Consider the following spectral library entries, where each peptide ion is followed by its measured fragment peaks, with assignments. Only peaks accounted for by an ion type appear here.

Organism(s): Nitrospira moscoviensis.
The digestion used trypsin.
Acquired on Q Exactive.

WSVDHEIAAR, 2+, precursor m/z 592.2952
[84.04,29] immonium E-H2O;
[86.10,100] immonium L/I;
[110.07,98] immonium H;
[158.09,21] y1-NH3;
[159.09,66] immonium W;
[159.11,13] internal-SV-CO;
[169.10,17] internal-SV-H2O;
[175.12,89] y1;
[187.11,10] internal-SV;
[246.16,12] y2;
[256.11,16] b2-H2O;
[274.12,13] b2;
[348.69,24] y6^2+;
[406.20,15] y7^2+;
[430.27,26] y4;
[490.26,10] y9-H2O^2+;
[499.25,23] y9^2+;
[559.31,27] y5;
[583.78,34] prec-NH3^2+;
[696.37,26] y6;
[811.39,28] y7;
[910.47,13] y8;
[997.49,13] y9
How sure: 99%

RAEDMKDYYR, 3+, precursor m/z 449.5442
[102.06,6] immonium E;
[104.05,10] immonium M;
[112.09,10] immonium R-NH3;
[136.08,100] immonium Y;
[158.09,7] y1-NH3;
[175.12,41] y1;
[472.22,35] b4;
[501.25,14] y3;
[616.28,24] y4;
[744.37,8] y5
How sure: 99%

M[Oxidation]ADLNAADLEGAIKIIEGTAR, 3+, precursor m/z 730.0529
[155.08,30] b2-CH4SO;
[158.09,12] y1-NH3;
[175.12,32] y1;
[186.09,19] internal-NA;
[187.07,8] internal-AD;
[191.09,73] a2;
[201.12,26] internal-DL-CO;
[219.08,100] b2;
[228.14,13] internal-LN;
[229.12,14] internal-DL;
[242.19,10] internal-IK;
[243.13,8] internal-LE;
[258.11,22] internal-AAD;
[270.11,32] b3-CH4SO;
[299.17,9] internal-LNA;
[300.16,13] internal-ADL;
[316.10,11] b3-H2O;
[334.11,77] b3;
[343.16,12] internal-DLN;
[371.19,10] internal-AADL;
[372.15,18] internal-NAAD;
[383.19,9] b4-CH4SO;
[404.23,46] y4;
[414.20,13] internal-ADLN;
[447.19,9] b4;
[533.27,30] y5;
[564.84,16] y11^2+;
[568.27,7] b6-CH4SO;
[629.37,10] y12^2+;
[646.35,60] y6;
[685.91,20] y13^2+;
[743.42,15] y14^2+;
[759.44,72] y7;
[778.94,21] y15^2+;
[814.46,20] y16^2+;
[871.48,17] y17^2+;
[887.53,71] y8;
[928.01,8] y18^2+;
[1000.62,32] y9;
[1071.66,13] y10;
[1128.68,65] y11;
[1257.72,40] y12;
[1370.80,13] y13;
[1485.83,17] y14;
[1556.86,10] y15
How sure: 99%

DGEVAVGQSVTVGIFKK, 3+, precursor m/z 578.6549
[120.08,47] immonium F;
[129.10,100] y1-H2O;
[130.09,17] y1-NH3;
[143.12,47] internal-VA-CO;
[145.06,21] a2;
[147.11,27] y1;
[157.10,7] internal-VG;
[169.06,8] internal-GE-H2O;
[171.11,40] internal-VA;
[173.06,48] b2;
[173.13,13] internal-VT-CO;
[183.11,11] internal-VT-H2O;
[186.09,23] internal-GQ;
[187.07,17] internal-GE;
[201.12,21] internal-VT;
[229.12,8] internal-EV;
[233.17,9] internal-IF-CO;
[240.13,12] internal-TVG-H2O;
[255.11,8] internal-GQS-H2O;
[258.15,6] internal-TVG;
[261.16,7] internal-IF;
[273.12,7] internal-GQS;
[274.10,12] a3;
[275.21,13] y2;
[276.17,18] internal-FK;
[284.09,13] b3-H2O;
[285.16,8] internal-VGQ;
[286.14,8] internal-GEV;
[302.10,69] b3;
[422.28,19] y3;
[582.35,13] y11^2+;
[592.38,24] y5;
[667.39,6] y13^2+;
[691.45,14] y6;
[792.50,36] y7;
[978.60,27] y9;
[1163.68,21] y11
How sure: 99%